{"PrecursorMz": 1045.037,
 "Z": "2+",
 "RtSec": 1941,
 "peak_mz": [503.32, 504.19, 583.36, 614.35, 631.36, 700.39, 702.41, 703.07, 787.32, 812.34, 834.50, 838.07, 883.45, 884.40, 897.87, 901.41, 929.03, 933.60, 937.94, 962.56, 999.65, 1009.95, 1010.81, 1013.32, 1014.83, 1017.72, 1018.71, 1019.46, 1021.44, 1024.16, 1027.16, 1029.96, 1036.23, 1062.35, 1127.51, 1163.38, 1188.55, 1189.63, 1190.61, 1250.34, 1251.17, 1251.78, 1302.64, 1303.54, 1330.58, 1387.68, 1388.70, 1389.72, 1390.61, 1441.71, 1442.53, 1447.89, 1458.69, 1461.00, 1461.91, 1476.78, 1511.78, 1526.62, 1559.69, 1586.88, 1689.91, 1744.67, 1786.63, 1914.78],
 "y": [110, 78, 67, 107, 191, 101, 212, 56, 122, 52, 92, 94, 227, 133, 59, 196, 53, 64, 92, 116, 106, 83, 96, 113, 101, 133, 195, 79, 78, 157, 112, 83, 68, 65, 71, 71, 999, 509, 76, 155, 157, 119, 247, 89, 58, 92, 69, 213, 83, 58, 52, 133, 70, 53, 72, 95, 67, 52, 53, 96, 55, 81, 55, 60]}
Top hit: DVSVEVASNPEFLAQGTAVR
ID confidence: 0.99
Intensity explained: 55%
Cleavages seen: 9 of 19
Observed mass: 2088.059 Da
Order not fixed by the main ion series: D1-V2, S3-E5, V6-A7, P10-E11, F12-L13, G16-R20
Identified fragments: 1188.55 -> y11+, 1189.63 -> y11+ M+1, 1302.64 -> y12+, 883.45 -> b9-H2O+, 1389.72 -> y13+, 702.41 -> y7+, 901.41 -> b9+, 631.36 -> y6+, 787.32 -> b8+, 962.56 -> y9+, 503.32 -> y5+, 614.35 -> y6-NH3+, 700.39 -> b7+, 1586.88 -> b15+, 1387.68 -> b13+, 937.94 -> y18++, 1303.54 -> y12+ M+1, 1390.61 -> y13+ M+1, 1127.51 -> b11+, 1458.69 -> b14+, 1388.70 -> b13+ M+1, 1036.23 -> p-H2O++, 1441.71 -> b14-NH3+, 1559.69 -> y15+, 929.03 -> y18-H2O++, 1442.53 -> b14-NH3+ M+1

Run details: Taxon: Eubacterium limosum. The sample: strain: ATCC 8486; genome: CP019962.1; material: cells; treatment: gamma-butyrobetaine as growth substrate; dose: 50 mM; medium: defined anaerobic low salt medium. Proteolysis was carried out with trypsin. Data acquired on Orbitrap Fusion. Low-resolution MS/MS; allow 0.5 m/z on fragment masses.